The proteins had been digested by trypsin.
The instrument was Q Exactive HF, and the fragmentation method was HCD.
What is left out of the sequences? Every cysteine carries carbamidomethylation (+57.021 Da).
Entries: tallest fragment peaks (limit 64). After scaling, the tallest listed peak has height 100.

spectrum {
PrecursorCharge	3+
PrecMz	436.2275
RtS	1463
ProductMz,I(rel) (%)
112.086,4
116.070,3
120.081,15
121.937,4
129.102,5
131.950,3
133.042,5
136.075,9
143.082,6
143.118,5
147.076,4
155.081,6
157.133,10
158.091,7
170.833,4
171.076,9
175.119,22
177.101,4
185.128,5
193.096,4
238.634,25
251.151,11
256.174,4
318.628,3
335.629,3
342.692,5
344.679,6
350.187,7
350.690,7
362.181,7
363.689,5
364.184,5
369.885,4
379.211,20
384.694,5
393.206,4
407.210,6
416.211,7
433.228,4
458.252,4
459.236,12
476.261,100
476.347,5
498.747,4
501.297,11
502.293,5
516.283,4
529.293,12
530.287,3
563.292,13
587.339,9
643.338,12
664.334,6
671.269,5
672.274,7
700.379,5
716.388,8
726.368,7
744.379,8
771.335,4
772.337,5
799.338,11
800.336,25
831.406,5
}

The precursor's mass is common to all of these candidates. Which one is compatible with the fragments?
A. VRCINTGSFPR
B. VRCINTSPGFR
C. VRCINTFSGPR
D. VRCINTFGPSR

Answer: B
Match counts for b and y ions: 8 for A, 12 for B, 8 for C and 8 for D.

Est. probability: 0.99
Annotation: 112.086: imm R-NH3; 120.081: b2-NH3^2; 133.042: imm C(cam); 155.081: internal PG; 158.091: y1-NH3; 175.119: y1; 238.634: y4^2; 256.174: b2; 362.181: y3-NH3; 363.689: b6-H2O^2; 364.184: b6-NH3^2; 379.211: y3; 407.210: b7-H2O^2; 416.211: b3; 458.252: y4-H2O; 459.236: y4-NH3; 476.261: y4; 501.297: a4; 529.293: b4; 563.292: y5; 643.338: b5; 664.334: y6; 716.388: a6; 726.368: b6-H2O; 744.379: b6; 831.406: b7